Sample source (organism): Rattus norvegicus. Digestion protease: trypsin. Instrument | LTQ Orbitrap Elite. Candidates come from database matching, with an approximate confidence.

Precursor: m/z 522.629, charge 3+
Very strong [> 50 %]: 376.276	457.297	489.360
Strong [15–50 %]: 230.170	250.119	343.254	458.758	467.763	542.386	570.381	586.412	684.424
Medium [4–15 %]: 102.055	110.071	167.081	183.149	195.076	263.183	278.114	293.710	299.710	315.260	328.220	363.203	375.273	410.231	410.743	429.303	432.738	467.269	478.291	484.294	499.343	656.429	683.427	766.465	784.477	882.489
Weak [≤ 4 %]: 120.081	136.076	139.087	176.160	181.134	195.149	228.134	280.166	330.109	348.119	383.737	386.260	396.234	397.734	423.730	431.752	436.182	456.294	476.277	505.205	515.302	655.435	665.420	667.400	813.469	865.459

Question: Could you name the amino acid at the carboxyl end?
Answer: Lysine, i.e. K.

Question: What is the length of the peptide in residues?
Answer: Residue count: 9.

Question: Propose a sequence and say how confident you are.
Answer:
#1 [+229.1629]-LNLNES[+79.9663]PIK[+229.1629] (99%)

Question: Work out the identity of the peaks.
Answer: 102.055 [imm. E] | 228.134 [internal NL] | 230.170 [intact tag] | 293.710 [y3++] | 315.260 [a1] | 328.220 [y4-H3PO4++] | 343.254 [b1] | 376.276 [y1] | 429.303 [a2] | 457.297 [b2] | 489.360 [y2] | 542.386 [a3] | 570.381 [b3] | 586.412 [y3] | 655.435 [y4-H3PO4] | 656.429 [a4] | 667.400 [b4-NH3] | 684.424 [b4] | 784.477 [y5-H3PO4] | 813.469 [b5] | 882.489 [b6-H3PO4]

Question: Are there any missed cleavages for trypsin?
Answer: The peptide contains none.

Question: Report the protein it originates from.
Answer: BRCA1-A complex subunit RAP80 (Uimc1, Q5PQK4), residues 683 to 691.

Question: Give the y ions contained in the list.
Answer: y1, y2 and y3.

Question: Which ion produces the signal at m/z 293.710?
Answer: m/z 293.710 is labelled y3++, which refers to the last 3 residues (PIK), charge 2+.